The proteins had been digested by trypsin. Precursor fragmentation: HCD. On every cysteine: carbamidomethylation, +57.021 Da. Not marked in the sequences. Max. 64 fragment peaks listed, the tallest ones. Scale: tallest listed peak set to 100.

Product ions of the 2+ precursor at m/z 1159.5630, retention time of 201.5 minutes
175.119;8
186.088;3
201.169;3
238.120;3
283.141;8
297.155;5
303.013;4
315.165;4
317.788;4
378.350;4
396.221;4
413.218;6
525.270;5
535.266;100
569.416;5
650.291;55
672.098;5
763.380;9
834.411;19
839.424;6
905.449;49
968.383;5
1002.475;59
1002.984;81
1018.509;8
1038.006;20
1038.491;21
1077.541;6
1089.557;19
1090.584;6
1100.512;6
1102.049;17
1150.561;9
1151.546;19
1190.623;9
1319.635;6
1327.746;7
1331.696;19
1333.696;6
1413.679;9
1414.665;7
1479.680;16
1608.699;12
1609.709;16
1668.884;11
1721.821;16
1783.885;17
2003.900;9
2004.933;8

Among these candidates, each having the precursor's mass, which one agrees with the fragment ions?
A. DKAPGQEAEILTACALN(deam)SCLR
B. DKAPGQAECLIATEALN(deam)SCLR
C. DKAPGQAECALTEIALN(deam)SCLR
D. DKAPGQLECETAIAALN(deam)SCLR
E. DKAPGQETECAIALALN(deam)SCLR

D, that is, DKAPGQLECETAIAALN(deam)SCLR.

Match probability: 0.99
Peak identities: 175.119 = y1 | 186.088 = internal GQ | 283.141 = internal PGQ | 297.155 = b3-H2O | 315.165 = b3 | 396.221 = internal PGQL | 525.270 = internal PGQLE | 535.266 = y4 | 650.291 = y5 | 763.380 = y6 | 834.411 = y7 | 839.424 = b8 | 905.449 = y8 | 1002.475 = y18 2+ | 1002.984 = y18 2+ isotope | 1038.006 = y19 2+ | 1089.557 = y10 | 1102.049 = y20 2+ | 1150.561 = p-H2O 2+ | 1190.623 = y11 | 1413.679 = b13 | 1479.680 = y13 | 1721.821 = y15 | 1783.885 = b17